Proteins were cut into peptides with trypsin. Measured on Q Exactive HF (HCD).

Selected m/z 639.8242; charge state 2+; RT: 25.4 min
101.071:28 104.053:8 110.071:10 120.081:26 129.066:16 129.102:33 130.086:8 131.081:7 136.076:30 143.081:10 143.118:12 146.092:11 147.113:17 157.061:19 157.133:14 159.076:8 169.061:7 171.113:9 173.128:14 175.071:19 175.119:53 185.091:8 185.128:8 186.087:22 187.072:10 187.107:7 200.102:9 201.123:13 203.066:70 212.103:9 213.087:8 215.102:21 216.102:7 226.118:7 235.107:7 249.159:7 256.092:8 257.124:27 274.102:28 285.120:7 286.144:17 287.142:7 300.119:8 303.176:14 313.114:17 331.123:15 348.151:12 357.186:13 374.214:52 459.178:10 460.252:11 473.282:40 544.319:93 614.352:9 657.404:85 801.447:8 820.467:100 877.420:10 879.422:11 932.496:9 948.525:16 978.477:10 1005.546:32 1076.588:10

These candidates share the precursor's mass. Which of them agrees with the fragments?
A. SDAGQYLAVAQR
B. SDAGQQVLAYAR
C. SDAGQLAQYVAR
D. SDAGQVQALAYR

SDAGQYLAVAQR, choice A.

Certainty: very high, 99%
Peak annotations: immonium Q at 101.071 | int(AG) at 129.066 | immonium Y at 136.076 | int(AV-CO) at 143.118 | int(LA-CO) at 157.133 | int(DA-CO) at 159.076 | int(AV) at 171.113 | a2 at 175.071 | y1 at 175.119 | int(LA) at 185.128 | int(GQ) at 186.087 | int(DA) at 187.072 | int(AQ) at 200.102 | b2 at 203.066 | b3-H2O at 256.092 | int(AGQ) at 257.124 | b3 at 274.102 | y2 at 303.176 | b4-H2O at 313.114 | b4 at 331.123 | y3-NH3 at 357.186 | y3 at 374.214 | b5 at 459.178 | y4 at 473.282 | y5 at 544.319 | y6 at 657.404 | y7 at 820.467 | y8 at 948.525 | y9 at 1005.546 | y10 at 1076.588